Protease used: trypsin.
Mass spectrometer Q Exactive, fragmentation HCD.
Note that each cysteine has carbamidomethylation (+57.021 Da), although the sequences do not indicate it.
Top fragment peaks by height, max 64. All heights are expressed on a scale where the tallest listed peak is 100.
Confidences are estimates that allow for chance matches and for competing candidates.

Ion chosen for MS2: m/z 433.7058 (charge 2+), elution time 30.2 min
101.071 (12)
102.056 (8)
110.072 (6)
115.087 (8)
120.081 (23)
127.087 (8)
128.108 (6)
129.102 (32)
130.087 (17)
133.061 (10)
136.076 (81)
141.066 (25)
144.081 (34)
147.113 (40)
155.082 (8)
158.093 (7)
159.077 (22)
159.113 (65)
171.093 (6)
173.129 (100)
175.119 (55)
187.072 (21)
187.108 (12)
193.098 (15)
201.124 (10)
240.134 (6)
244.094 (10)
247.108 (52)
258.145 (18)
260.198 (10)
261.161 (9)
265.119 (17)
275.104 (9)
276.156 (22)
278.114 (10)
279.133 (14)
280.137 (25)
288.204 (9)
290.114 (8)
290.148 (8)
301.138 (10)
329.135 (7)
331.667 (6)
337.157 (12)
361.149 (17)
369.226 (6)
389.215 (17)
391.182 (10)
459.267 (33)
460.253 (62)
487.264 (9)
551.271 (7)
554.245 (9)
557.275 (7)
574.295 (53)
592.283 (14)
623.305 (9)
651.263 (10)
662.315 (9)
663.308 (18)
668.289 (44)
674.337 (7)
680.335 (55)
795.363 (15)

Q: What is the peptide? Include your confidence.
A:
* ADGYAVDR: 99%

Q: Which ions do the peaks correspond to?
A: 175.119 -> y1, 290.148 -> y2, 389.215 -> y3, 460.253 -> y4, 680.335 -> y6, 795.363 -> y7, 187.072 -> b2, 244.094 -> b3, 158.093 -> y1-NH3, 663.308 -> y6-NH3, 331.667 -> y6-H2O^2, 159.077 -> a2, 136.076 -> imm(Y)